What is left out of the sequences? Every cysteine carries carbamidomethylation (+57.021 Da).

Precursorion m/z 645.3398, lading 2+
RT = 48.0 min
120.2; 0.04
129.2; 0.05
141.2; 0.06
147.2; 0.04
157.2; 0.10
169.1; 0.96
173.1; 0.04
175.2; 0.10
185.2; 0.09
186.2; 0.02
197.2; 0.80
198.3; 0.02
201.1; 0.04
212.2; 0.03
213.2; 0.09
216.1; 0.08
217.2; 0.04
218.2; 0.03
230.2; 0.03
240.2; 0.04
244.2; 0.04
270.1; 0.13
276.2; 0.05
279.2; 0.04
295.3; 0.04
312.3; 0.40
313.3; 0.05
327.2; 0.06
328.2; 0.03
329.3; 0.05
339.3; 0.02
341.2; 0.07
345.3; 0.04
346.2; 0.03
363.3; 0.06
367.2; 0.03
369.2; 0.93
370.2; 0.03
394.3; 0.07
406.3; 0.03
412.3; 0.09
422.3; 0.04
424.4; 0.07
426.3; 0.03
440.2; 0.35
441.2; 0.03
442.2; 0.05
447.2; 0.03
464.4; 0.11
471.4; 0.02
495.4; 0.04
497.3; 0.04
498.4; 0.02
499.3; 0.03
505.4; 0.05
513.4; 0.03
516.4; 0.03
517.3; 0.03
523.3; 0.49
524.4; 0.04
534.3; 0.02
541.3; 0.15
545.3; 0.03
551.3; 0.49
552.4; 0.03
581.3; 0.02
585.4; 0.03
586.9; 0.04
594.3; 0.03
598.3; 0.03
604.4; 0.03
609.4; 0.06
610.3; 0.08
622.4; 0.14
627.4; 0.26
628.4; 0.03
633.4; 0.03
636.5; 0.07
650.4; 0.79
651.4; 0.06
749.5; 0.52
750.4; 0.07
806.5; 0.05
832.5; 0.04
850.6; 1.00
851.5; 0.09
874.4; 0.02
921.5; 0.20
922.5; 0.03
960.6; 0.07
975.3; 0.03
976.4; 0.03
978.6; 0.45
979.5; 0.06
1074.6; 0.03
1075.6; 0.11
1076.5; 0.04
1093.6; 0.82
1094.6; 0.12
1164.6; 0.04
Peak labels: 850.6 = y(8), 169.1 = a(2), 369.2 = b(4), 1093.6 = y(11), 197.2 = b(2), 650.4 = y(6), 749.5 = y(7), 551.3 = y(5), 523.3 = b(6)-H2O, 978.6 = y(10), 312.3 = b(3), 440.2 = b(5), 921.5 = y(9), 541.3 = b(6), 622.4 = b(7)-H2O, 1094.6 = y(11) isotope, 464.4 = y(4), 1075.6 = y(11)-H2O, 175.2 = y(1), 157.2 = y(1)-H2O, 851.5 = y(8) isotope, 412.3 = a(5), 750.4 = y(7) isotope, 341.2 = a(4), 960.6 = y(10)-H2O, 363.3 = y(3), 651.4 = y(6) isotope, 979.5 = y(10) isotope, 276.2 = y(2), 832.5 = y(8)-H2O, 1164.6 = y(12), 524.4 = b(6)-H2O isotope, 422.3 = b(5)-H2O, 345.3 = y(3)-H2O, 370.2 = b(4) isotope, 441.2 = b(5) isotope, 922.5 = y(9) isotope, 552.4 = y(5) isotope, 633.4 = y(6)-NH3, 534.3 = y(5)-NH3
Leading candidate: [Delta:H(2)C(2)]-VADGATVVSTSTR
Estimated confidence: 0.90
Close rivals: none
Mods: an acetaldehyde adduct on the N-terminus; Explained intensity: 78%; Bonds covered: 12 of 12; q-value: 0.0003; Neutral mass: 1288.665 Da

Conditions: The sample material stems from Salmonella phage SPN3US. Conditions of this sample: material: cells; medium: M9CA medium with glucose. The proteins were cleaved with trypsin. Mass spectrometer: Orbitrap Fusion Lumos. MS2 resolution: low (0.5 m/z tolerance).